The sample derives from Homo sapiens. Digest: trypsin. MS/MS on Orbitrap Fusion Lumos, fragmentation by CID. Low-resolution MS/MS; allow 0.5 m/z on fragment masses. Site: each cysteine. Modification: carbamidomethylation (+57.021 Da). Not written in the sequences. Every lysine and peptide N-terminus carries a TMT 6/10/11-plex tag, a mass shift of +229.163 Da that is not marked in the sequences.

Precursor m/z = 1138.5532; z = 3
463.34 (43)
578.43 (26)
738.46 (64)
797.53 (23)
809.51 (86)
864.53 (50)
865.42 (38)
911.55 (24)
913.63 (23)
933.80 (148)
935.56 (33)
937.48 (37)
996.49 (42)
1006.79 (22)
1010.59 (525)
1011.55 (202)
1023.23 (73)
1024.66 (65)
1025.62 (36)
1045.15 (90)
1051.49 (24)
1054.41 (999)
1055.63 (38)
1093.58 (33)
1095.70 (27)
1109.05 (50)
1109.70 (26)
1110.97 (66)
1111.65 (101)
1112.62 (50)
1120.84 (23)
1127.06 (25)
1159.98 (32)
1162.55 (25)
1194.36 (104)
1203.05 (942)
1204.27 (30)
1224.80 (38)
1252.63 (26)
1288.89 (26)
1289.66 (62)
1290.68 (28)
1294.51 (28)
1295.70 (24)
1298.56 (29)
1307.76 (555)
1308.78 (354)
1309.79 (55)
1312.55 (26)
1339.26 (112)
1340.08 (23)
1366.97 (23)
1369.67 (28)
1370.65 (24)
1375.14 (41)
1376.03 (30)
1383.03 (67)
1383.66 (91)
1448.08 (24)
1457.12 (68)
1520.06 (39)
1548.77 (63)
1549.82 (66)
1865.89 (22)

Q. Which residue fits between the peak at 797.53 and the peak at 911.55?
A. Peak-to-peak difference 114.02; matches asparagine (N), residue mass 114.04.

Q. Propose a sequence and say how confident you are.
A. TSTYDNVPSLPGSPGEEASALSSQACDSK [very strong, 99%]

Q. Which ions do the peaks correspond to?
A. y2 at 463.34 | y3 at 578.43 | y4 at 738.46 | b5 at 797.53 | y5 at 809.51 | b6 at 911.55 | y16++ at 933.80 | y6 at 937.48 | b7 at 1010.59 | b7 iso1 at 1011.55 | y7 at 1024.66 | y7 iso1 at 1025.62 | y19-H2O++ at 1045.15 | y19++ at 1054.41 | y8-H2O at 1093.58 | b20++ at 1095.70 | y8 at 1111.65 | y8 iso1 at 1112.62 | y22-NH3++ at 1194.36 | y22++ at 1203.05 | y9 at 1224.80 | b10-H2O at 1289.66 | b10 at 1307.76 | b10 iso1 at 1308.78 | y25++ at 1366.97 | b13 at 1548.77 | b13 iso1 at 1549.82 | y16 at 1865.89